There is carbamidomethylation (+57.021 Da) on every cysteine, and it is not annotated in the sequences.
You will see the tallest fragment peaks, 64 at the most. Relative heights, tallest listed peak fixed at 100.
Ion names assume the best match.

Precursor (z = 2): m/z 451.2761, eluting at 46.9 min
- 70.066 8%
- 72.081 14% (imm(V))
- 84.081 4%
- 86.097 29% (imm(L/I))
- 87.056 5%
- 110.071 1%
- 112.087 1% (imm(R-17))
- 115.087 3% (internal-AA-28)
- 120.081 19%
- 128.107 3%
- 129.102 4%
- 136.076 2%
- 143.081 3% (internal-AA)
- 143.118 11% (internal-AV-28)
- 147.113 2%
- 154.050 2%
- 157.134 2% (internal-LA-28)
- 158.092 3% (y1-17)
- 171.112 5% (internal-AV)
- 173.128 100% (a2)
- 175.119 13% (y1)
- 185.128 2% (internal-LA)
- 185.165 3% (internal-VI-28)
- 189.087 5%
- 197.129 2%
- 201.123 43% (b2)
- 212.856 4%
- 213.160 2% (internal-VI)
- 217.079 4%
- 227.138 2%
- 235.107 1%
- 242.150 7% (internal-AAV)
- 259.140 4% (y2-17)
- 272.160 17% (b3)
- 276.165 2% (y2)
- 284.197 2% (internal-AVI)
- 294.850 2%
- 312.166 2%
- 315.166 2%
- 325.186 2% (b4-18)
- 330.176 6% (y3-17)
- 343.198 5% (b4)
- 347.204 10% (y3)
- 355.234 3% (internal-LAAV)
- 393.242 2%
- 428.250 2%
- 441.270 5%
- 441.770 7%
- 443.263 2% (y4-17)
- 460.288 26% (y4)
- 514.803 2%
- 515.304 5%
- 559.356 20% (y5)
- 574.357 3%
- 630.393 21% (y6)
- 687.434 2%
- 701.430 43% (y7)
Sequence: SLAAVIATR
Estimated probability: 0.99
Close rivals: none close
PTMs: none
Formula: C39H72N12O12
Calculated mass: 900.5393 Da
Precursor error: -1.8 ppm
Bonds covered: 7 of 8
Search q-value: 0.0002
From protein: Uncharacterized protein (DPMN_021268, A0A9D4NNH3)
Taxon: Dreissena polymorpha
Measured neutral mass: 900.538 Da
Residues whose order the peaks leave open: S1-L2

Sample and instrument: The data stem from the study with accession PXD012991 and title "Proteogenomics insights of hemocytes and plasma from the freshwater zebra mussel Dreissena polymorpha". The sample was sourced from Dreissena polymorpha. Proteins were cut into peptides with trypsin. Instrument for these spectra: Q Exactive.